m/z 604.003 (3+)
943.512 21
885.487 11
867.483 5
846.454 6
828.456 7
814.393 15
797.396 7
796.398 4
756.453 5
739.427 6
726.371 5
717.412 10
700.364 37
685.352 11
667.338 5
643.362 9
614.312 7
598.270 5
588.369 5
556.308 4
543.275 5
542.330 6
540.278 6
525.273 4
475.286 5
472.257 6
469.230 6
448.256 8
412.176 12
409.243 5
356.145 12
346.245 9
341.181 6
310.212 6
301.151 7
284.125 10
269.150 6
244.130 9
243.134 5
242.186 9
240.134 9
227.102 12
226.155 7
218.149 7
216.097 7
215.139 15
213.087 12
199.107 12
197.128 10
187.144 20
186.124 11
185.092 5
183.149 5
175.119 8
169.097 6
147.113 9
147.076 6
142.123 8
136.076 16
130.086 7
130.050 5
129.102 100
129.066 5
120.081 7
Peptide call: ITLKPDAQPEELEKAK (confidence 99%)
Modifications: none
Chemical formula: C80H136N20O27
Calculated monoisotopic mass: 1808.9884 Da
Share of listed intensity explained: 45%
Cleavages seen: 10 of 15
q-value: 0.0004
Source protein: Inhibitor I9 domain-containing protein (IFM60648_02395, A0ABQ0ZXH9)
Position in protein: 6-21
Precursor neutral mass: 1808.987 Da
Order not shown by the fragments: I1-T2, L3-A7
Peak labels: y(1)-18 = 129.102, y(8) = 943.512, a(2) = 187.144, b(2) = 215.139, internal PEE = 356.145, internal PDA = 284.125, b(2)-18 = 197.128, y(6) = 717.412, y(1) = 147.113, y(3) = 346.245, y(2) = 218.149, y(1)-17 = 130.086, y(7) = 846.454, y(8)^2 = 472.257, b(3)-18 = 310.212, b(7) = 739.427, internal KPD = 341.181, internal PEEL = 469.230, internal PEELE = 598.270, y(4) = 475.286, y(5) = 588.369, b(8) = 867.483

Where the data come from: Sample details: material: conidial surface peptides (trypsin shaving); medium: potato dextrose agar. The peptides come from proteins digested with trypsin. Measured on Q Exactive HF.